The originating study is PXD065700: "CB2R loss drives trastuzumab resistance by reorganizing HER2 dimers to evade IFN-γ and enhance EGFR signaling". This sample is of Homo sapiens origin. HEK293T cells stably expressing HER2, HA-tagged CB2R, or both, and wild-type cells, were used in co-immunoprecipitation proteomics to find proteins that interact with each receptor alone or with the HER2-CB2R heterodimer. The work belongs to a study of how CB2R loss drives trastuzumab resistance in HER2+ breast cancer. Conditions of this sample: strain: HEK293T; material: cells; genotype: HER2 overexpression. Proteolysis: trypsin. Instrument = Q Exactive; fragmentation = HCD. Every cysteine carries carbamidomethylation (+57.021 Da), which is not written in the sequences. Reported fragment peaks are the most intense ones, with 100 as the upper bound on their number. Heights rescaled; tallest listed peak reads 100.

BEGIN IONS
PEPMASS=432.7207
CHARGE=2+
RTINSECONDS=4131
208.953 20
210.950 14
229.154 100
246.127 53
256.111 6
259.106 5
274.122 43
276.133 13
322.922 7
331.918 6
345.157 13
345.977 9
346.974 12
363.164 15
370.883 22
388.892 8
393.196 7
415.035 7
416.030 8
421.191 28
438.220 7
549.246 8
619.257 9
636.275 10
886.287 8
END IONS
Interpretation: CLFQSPL
Match probability: 90%
Mods: only the fixed ones | Monoisotopic mass: 863.4211 Da | Share of listed intensity explained: 70% | Bond coverage: 4 of 6 | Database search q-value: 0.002 | Measured neutral mass: 863.427 Da
Peak annotations: 229.15 y2 | 246.13 a2 | 274.12 b2 | 421.19 b3 | 363.16 FQS internal | 276.13 FQ internal | 345.16 FQS-H2O internal | 636.28 b5 | 619.26 b5-NH3 | 549.25 b4 | 393.20 a3 | 256.11 b2-H2O